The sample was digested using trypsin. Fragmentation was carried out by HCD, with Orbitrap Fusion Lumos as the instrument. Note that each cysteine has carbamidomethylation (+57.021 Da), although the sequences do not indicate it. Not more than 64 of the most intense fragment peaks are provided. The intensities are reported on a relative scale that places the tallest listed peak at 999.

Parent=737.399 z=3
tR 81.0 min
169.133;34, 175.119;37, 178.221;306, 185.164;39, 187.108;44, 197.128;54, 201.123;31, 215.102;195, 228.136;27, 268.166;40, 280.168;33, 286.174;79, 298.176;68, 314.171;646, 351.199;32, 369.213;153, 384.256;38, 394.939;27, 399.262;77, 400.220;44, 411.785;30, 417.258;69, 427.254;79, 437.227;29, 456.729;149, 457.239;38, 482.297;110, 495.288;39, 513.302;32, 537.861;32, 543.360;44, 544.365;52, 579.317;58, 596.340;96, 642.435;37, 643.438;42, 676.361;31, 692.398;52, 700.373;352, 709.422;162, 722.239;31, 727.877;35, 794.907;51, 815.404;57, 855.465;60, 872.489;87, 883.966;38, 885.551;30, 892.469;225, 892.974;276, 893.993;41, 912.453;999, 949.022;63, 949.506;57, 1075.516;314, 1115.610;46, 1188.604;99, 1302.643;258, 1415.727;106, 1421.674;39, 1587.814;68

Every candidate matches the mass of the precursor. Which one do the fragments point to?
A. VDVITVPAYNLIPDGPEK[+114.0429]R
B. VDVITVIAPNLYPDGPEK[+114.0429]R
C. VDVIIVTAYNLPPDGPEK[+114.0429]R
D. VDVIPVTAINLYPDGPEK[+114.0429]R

D - VDVIPVTAINLYPDGPEK[+114.0429]R.

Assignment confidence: very high
Fragment annotation: y7 = 912.45, b3 = 314.17, y5 = 700.37, y8 = 1075.52, y15^2+ M+1 = 892.97, y10 = 1302.64, y15^2+ = 892.47, b2 = 215.10, int. PVTA = 369.21, y7^2+ = 456.73, int. PVTAI = 482.30, y11 = 1415.73, y9 = 1188.60, int. PVTAIN = 596.34, a3 = 286.17, b4 = 427.25, a4 = 399.26, y2 = 417.26, int. PVT = 298.18, y13 = 1587.81, y16^2+ = 949.02, y6 = 815.40, int. PV = 197.13, int. TAIN = 400.22, a2 = 187.11, y15-NH3^2+ = 883.97, y1 = 175.12, int. PV-CO = 169.13, int. PVT-H2O = 280.17, int. VT = 201.12, int. IN = 228.14